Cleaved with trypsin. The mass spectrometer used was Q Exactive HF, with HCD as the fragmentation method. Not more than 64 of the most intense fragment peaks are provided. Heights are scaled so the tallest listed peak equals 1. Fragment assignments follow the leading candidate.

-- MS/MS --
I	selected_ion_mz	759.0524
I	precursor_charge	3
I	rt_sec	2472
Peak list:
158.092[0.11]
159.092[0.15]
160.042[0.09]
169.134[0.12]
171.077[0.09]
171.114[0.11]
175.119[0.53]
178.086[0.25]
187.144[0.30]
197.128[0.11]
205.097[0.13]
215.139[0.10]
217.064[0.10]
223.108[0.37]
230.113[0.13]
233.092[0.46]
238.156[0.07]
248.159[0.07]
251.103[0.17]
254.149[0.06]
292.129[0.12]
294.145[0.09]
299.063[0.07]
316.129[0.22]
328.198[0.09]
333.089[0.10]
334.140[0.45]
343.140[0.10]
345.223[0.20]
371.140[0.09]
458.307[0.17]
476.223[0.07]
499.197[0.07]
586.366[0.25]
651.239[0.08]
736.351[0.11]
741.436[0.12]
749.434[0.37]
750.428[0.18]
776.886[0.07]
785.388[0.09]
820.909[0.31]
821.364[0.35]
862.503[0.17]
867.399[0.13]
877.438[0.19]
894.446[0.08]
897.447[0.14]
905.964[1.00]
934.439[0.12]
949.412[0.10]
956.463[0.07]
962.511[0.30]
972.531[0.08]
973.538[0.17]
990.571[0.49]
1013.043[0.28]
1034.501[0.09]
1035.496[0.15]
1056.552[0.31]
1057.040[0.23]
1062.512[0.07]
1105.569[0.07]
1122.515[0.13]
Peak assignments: 158.09 is y1-NH3; 159.09 is W immonium; 171.11 is IG internal; 175.12 is y1; 187.14 is TI-CO internal; 197.13 is TI-H2O internal; 215.14 is TI internal; 223.11 is a2; 233.09 is b2-H2O; 251.10 is b2; 292.13 is YQ internal; 328.20 is y3-NH3; 334.14 is b3-H2O; 345.22 is y3; 458.31 is y4; 586.37 is y5; 749.43 is y6; 776.89 is y12-NH3++; 785.39 is y12++; 820.91 is y13++; 862.50 is y7; 877.44 is y14++; 897.45 is y15-NH3++; 905.96 is y15++; 962.51 is b9; 973.54 is y8-NH3; 990.57 is y8; 1013.04 is y17++; 1056.55 is y18++
Sequences that fit:
* YSTIGLAQQWDQLYQLGLR, carrying a sodium ion in place of a proton (+21.982 Da) at an undetermined site (0.90)